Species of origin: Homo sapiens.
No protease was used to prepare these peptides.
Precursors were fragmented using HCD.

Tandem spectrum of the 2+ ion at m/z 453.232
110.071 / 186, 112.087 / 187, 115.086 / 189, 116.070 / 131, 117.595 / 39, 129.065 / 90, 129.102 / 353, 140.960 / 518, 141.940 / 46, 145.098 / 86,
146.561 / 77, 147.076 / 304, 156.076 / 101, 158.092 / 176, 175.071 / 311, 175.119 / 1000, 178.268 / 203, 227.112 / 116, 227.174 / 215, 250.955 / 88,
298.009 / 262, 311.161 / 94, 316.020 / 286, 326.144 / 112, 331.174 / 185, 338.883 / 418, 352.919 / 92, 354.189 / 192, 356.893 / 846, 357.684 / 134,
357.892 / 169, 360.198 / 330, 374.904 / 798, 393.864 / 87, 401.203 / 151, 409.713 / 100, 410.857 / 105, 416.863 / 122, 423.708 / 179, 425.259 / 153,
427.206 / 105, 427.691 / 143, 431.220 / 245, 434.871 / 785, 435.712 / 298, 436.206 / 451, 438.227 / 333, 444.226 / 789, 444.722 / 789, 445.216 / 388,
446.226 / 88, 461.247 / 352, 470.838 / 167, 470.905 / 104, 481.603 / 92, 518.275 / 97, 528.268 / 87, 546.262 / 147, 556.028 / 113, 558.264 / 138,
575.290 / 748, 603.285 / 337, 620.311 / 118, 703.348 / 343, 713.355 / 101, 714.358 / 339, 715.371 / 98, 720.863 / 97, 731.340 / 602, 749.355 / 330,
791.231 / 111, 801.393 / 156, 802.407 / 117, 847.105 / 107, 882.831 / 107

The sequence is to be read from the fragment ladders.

The precursor m/z of 453.232 at charge 2+ translates to a neutral mass of 904.449 Da.

y ladder from the C-terminus, baseline water + proton = 19.018:
y1 175.119: +156.101 = R
y3 360.198: +185.079 = tentatively A + N, or G + Q, order unknown
y4 461.247: +101.049 = T
y5 575.290: +114.043 = N
How far from the last y ion to MH+? 330.17 = unidentified residues

b ions, from the N-terminus, starting at a proton (1.007):
b2 175.071: +174.064 = tentatively A + C, or S + S, order unknown
b3 331.174: +156.103 = R
b4 445.216: +114.042 = N
b5 546.262: +101.046 = T
b6 603.285: +57.023 = G
b7 731.340: +128.055 = Q
Remainder from the last b ion to MH+ minus water: 156.11 = R

Putting the steps together: <174.064>RNTGQR. This is not a full sequence.

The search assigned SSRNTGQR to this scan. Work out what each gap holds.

- SS: calculated 174.064, observed 174.064
Total: 904.447 Da calculated, 904.449 Da from the precursor.

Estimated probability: 0.99
Assignments:
m/z 175.12: y1
m/z 360.20: y3
m/z 461.25: y4
m/z 575.29: y5
m/z 409.71: y7 2+
m/z 175.07: b2
m/z 331.17: b3
m/z 445.22: b4
m/z 546.26: b5
m/z 603.29: b6
m/z 731.34: b7
m/z 158.09: y1-NH3
m/z 558.26: y5-NH3
m/z 714.36: y6-NH3
m/z 357.68: y6-NH3 2+
m/z 801.39: y7-NH3
m/z 401.20: y7-NH3 2+
m/z 427.21: b4-H2O
m/z 147.08: a2
m/z 703.35: a7
m/z 444.23: parent-H2O 2+
m/z 444.72: parent-NH3 2+
m/z 112.09: immonium R-NH3